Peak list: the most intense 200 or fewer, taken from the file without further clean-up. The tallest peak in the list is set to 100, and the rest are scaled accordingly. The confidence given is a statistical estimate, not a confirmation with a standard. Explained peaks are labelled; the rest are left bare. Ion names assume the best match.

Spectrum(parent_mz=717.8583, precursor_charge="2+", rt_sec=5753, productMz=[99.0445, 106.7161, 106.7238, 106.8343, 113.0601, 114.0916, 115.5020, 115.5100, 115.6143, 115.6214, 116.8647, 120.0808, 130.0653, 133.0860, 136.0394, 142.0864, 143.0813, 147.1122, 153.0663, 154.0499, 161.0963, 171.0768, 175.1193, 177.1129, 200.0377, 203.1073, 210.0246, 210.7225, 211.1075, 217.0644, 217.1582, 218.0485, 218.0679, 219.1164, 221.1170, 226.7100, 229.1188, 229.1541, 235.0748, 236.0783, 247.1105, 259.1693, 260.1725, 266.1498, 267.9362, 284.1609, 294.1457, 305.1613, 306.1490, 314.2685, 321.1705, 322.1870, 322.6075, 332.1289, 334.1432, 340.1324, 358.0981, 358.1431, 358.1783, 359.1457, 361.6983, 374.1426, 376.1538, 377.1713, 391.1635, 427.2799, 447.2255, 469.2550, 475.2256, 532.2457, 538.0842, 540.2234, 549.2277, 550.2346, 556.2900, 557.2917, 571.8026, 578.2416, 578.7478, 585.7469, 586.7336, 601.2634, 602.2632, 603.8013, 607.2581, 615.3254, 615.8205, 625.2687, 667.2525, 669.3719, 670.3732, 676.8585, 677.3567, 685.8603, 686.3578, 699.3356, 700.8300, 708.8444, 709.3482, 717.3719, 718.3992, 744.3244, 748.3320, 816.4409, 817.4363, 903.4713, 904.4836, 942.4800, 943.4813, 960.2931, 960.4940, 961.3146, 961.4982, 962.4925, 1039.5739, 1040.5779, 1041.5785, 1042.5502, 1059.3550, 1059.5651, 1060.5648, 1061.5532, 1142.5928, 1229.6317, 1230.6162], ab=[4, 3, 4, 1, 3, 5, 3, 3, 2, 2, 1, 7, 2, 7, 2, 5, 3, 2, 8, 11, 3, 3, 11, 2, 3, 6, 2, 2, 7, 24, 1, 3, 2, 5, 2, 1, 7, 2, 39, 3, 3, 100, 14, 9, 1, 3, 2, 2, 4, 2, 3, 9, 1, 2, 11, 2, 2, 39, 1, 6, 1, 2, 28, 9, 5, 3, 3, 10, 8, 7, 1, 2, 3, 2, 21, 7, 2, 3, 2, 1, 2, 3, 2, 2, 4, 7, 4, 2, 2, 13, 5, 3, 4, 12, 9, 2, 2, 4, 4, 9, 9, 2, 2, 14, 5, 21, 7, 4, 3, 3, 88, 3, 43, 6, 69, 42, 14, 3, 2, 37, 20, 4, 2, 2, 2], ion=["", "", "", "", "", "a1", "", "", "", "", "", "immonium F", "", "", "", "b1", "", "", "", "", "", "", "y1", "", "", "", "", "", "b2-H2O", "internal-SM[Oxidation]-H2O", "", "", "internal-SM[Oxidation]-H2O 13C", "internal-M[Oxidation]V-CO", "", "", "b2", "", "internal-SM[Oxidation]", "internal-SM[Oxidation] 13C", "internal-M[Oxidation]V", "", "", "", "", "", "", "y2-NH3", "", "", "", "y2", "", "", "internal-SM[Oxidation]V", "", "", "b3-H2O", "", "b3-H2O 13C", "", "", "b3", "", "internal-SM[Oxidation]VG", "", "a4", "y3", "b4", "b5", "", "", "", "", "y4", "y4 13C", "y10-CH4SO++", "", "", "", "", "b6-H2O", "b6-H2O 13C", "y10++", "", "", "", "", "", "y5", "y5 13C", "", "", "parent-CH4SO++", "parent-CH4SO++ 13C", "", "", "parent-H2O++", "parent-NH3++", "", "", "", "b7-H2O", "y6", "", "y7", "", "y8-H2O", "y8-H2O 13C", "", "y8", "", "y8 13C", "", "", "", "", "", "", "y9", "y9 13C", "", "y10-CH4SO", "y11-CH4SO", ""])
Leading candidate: [Acetyl]-VSM[Oxidation]VGSFLSFFR - 99%
Modifications: acetylation on the N-terminus and oxidation on M3
Monoisotopic mass: 1433.7013 Da
From protein: deoxyribose-phosphate aldolase (WBGene00099646, A0A2A6B3S2)
Location: 2-13
Taxon: Pristionchus pacificus
Precursor neutral mass: 1433.702 Da
Order not shown by the fragments: none

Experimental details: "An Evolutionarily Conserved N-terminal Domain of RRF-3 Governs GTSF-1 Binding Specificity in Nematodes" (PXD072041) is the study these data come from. The study's record names Caenorhabditis briggsae and Pristionchus pacificus. Conditions of this sample: material: whole animals (gravid adults); genotype: wild type; treatment: IgG control (rabbit IgG); time: adult; extract: immunoprecipitation. The proteins were cleaved with trypsin. The measurements used Q Exactive Plus as the mass spectrometer and HCD for fragmentation.